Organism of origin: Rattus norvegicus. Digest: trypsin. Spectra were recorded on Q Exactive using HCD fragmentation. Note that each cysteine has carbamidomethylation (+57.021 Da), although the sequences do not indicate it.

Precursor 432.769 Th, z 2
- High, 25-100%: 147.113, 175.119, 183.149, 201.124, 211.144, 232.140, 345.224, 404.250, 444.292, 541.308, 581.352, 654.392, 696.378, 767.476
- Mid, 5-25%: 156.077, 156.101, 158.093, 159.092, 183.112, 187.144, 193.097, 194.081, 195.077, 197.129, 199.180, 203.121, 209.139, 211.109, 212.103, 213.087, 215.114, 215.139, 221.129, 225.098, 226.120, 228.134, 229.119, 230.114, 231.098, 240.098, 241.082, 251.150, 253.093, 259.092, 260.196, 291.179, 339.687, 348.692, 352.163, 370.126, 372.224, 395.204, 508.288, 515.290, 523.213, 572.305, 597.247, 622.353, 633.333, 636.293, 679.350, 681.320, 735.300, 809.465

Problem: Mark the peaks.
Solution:
147.113 → y1
260.196 → y2
404.250 → y4
541.308 → y5
654.392 → y6
767.476 → y7
211.144 → b2
183.149 → a2
395.204 → internal-IHSG

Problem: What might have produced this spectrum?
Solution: PIIHSGIK (0.99)

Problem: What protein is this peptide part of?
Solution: Uricase (Uox, P09118), residues 151 to 158.

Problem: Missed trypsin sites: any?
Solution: There are none.